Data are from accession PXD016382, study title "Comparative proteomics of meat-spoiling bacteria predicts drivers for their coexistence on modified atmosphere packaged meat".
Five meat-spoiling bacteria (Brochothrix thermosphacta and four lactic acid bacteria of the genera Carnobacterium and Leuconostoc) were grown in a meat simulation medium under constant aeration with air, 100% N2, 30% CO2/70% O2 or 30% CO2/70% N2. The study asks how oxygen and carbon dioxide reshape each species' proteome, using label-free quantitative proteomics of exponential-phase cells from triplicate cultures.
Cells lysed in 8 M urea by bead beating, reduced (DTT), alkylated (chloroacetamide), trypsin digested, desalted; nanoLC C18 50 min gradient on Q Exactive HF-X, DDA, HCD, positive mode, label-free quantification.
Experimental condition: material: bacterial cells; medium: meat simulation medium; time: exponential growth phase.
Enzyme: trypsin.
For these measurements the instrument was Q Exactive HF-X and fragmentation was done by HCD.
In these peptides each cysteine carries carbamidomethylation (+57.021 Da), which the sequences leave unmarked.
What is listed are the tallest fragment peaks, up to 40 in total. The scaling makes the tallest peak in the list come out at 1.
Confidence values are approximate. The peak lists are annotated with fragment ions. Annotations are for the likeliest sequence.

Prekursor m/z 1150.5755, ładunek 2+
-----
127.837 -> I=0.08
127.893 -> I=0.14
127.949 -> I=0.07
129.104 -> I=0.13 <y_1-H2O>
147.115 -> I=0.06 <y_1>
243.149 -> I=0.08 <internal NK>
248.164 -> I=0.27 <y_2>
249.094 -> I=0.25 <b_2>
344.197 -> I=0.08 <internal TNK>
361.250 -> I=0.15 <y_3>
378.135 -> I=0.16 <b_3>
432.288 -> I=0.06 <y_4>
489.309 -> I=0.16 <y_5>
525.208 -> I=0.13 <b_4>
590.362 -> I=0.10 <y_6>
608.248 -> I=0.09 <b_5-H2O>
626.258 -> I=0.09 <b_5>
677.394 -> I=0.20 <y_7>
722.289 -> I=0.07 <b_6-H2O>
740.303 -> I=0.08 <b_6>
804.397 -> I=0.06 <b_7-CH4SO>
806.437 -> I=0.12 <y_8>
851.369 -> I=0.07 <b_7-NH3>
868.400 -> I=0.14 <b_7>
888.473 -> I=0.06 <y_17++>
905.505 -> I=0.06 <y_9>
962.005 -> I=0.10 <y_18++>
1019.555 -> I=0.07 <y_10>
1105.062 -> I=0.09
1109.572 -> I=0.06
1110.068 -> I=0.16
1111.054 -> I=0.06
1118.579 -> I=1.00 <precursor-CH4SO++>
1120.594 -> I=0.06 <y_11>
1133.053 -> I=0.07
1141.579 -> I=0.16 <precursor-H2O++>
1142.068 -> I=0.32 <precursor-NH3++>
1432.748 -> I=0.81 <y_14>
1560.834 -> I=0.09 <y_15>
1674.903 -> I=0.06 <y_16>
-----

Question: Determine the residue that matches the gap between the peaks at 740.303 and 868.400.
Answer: The step is 128.097; lysine (K) has residue mass 128.095 and matches it.

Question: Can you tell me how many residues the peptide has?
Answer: Peptide length = 21 residues.

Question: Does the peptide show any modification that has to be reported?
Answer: Yes, specifically oxidation on M1.

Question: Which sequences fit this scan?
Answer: M[+15.9949]TEFTNKPNTTNVESTGAITK - 0.99

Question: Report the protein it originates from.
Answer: Alkaline shock protein 23 (CNY62_12520, A0A1D2LB21, Brochothrix thermosphacta), residues 1 to 21; number of other genes with the same peptide: 1.

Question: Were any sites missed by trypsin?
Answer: Zero.

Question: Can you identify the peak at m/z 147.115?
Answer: That peak, m/z 147.115, is y_1: the last residue (K), charge 1+.

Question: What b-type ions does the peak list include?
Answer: b2, b3, b4, b5, b6 and b7.